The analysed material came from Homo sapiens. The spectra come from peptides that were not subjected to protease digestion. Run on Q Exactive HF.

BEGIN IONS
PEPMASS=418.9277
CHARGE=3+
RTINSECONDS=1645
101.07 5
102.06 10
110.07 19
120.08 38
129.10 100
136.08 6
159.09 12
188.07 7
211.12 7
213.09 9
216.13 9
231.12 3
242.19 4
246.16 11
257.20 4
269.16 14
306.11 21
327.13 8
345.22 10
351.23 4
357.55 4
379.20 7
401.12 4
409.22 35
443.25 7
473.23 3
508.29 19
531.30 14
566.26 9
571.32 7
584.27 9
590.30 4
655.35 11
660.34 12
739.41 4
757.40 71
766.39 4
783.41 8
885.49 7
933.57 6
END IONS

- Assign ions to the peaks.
  531.30 -> y4+; 660.34 -> y5+; 757.40 -> y6+; 379.20 -> y6++; 885.49 -> y7+; 443.25 -> y7++; 242.19 -> b2+; 102.06 -> E immonium; 159.09 -> W immonium

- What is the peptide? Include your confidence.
  KLKKPEAVRW - 99%

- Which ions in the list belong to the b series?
  b2.

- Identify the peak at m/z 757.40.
  What appears at m/z 757.40 is y6+, namely the last 6 residues (PEAVRW), charge 1+.

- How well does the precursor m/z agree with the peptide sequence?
  The calculated m/z equals 418.9276; accordingly, the error equals +0.4 ppm.

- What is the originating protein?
  Protein SGT1 homolog (SUGT1, Q9Y2Z0), residues 245 to 254.